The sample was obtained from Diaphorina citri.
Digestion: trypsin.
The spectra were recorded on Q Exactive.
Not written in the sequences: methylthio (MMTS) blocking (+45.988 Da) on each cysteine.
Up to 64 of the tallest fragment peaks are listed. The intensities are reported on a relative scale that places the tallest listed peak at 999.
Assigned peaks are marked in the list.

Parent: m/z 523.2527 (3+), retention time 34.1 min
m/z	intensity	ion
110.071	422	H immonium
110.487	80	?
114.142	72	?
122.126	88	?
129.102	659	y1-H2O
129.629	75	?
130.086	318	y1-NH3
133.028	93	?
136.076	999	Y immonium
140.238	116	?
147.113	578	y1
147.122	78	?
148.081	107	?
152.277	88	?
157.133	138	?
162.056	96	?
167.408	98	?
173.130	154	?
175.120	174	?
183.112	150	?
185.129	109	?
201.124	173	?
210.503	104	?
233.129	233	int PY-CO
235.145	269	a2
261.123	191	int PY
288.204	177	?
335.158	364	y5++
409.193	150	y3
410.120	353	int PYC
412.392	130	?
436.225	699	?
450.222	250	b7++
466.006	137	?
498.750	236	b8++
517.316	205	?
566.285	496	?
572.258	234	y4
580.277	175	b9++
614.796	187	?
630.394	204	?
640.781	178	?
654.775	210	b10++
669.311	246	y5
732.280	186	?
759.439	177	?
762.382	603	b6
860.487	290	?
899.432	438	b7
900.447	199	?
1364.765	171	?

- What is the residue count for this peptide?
  12 residues long.

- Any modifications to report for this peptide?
  No, none to report.

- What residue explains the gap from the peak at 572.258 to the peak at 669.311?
  The spacing of 97.053 matches proline (P), whose residue mass is 97.053.

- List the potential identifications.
  YVLRDDHPYCIK - 99%

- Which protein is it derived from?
  Four and a half LIM domains protein 2 isoform X1 (LOC103523348, A0A1S3DUC8), residues 84 to 95.

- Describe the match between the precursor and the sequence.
  Theoretical m/z 523.2514; mass error +2.5 ppm.